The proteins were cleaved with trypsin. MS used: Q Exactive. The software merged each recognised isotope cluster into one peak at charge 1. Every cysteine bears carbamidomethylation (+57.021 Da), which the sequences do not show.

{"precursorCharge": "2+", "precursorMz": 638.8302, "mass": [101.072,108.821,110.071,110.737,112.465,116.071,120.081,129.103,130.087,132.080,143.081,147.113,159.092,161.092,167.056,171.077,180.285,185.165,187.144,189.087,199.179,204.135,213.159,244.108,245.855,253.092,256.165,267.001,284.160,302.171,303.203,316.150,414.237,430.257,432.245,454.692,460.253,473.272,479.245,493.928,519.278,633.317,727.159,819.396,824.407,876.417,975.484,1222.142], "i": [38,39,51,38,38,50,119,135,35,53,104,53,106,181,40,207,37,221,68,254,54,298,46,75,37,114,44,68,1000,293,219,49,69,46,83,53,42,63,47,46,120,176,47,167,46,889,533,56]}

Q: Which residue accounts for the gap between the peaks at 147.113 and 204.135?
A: Peak-to-peak difference 57.022; matches glycine (G), residue mass 57.021.

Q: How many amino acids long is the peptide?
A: Peptide length = 12 residues.

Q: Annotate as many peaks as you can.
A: y1 147.113, y2 204.135, y3 303.203, y4 432.245, y5 519.278, y6 633.317, y7 819.396, y8 876.417, y9 975.484, b2 189.087, b3 302.171, y1-H2O 129.103, y1-NH3 130.087, y4-H2O 414.237, y9-H2O++ 479.245, b2-H2O 171.077, b3-H2O 284.160, a2 161.092, int. IV-CO 185.165, int. IV 213.159, int. GW 244.108, int. SEV 316.150, immonium W 159.092

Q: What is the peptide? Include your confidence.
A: STIVGWNSEVGK, probability 99%

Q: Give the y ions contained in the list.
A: y1, y2, y3, y4, y5, y6, y7, y8 and y9.